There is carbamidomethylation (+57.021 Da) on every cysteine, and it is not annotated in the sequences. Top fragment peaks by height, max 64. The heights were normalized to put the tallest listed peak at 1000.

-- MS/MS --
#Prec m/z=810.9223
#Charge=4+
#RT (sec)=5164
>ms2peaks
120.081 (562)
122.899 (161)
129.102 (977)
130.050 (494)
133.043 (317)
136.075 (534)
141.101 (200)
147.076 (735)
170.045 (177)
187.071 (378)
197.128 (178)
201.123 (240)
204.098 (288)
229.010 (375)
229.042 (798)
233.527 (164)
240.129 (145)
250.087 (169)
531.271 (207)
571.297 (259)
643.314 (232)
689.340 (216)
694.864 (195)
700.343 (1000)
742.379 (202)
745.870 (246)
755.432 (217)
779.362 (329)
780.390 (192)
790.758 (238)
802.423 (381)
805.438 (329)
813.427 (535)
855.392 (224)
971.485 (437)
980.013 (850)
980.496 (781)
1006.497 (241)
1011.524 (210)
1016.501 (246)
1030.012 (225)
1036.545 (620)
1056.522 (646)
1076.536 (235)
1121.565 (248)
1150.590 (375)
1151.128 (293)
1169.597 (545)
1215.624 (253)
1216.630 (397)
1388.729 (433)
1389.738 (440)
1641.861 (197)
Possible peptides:
- KCSGPLGIEGGIISNQQITASSTHRALFGLQ - 0.90
Modified residues: only the fixed ones; Formula: C139H230N42O45S; Intensity explained: 49%; Bonds covered: 11 of 30; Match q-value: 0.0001; Precursor neutral mass: 3239.660 Da
Assigned peaks: 147.076 -> y(1), 1216.630 -> y(11), 1388.729 -> y(13), 694.864 -> y(13)^2, 980.013 -> y(18)^2, 1036.545 -> y(19)^2, 643.314 -> b(6), 700.343 -> b(7), 813.427 -> b(8), 1056.522 -> b(11), 1169.597 -> b(12), 742.379 -> b(15)^2, 1150.590 -> b(23)^2, 130.050 -> y(1)-17, 971.485 -> y(18)-17^2, 187.071 -> internal-EG, 201.123 -> internal-IS, 120.081 -> F immonium, 133.043 -> C(cam) immonium, 1389.738 -> y(13) iso1

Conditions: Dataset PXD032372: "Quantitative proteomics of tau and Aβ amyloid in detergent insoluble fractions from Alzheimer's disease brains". This one is from Homo sapiens. Sarkosyl-insoluble pellets from frontal cortex of Alzheimer's disease brains were analysed by quantitative proteomics to measure amyloid-beta and tau peptides and their modifications. All runs are from AD brains; there is no control group. Sample details: material: frontal cortex; clinical group: Alzheimer's disease. The peptides result from digestion with Lys-N. Which instrument and fragmentation? Orbitrap Eclipse and HCD.